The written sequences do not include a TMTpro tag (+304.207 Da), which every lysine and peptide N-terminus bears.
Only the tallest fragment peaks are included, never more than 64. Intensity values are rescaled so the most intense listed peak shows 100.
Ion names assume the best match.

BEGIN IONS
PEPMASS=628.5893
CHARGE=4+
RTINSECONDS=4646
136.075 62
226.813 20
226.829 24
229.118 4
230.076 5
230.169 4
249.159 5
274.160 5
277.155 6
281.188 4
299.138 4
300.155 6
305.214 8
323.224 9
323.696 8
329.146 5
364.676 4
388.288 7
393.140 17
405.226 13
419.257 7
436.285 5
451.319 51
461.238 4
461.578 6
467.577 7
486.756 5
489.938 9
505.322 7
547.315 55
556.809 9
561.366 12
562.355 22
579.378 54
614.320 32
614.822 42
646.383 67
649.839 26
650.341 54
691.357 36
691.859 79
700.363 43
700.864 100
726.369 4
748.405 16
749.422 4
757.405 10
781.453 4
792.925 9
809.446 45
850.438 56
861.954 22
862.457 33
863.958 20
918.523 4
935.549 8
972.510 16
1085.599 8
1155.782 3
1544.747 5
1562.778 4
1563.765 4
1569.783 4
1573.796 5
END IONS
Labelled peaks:
136.075	imm Y
305.214	whole tag
329.146	NDV internal
393.140	YND internal
419.257	b2
451.319	y1
547.315	b3
561.366	y2-H2O
562.355	y2-NH3
579.378	y2
646.383	b4
781.453	a5
809.446	b5
918.523	y5-NH3
935.549	y5
972.510	b6
1085.599	b7
Possible peptides:
- GGQVYYLYNDVENIQK, very high
Formula: C102[13C]14H177N23[15N]4O34
Calculated mass: 2510.3302 Da
Precursor neutral mass: 2510.328 Da
Residues whose order the peaks leave open: G1-G2, Y8-V11, E12-I14

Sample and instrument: The digesting enzyme was trypsin. What were the spectra measured on? Orbitrap Fusion Lumos.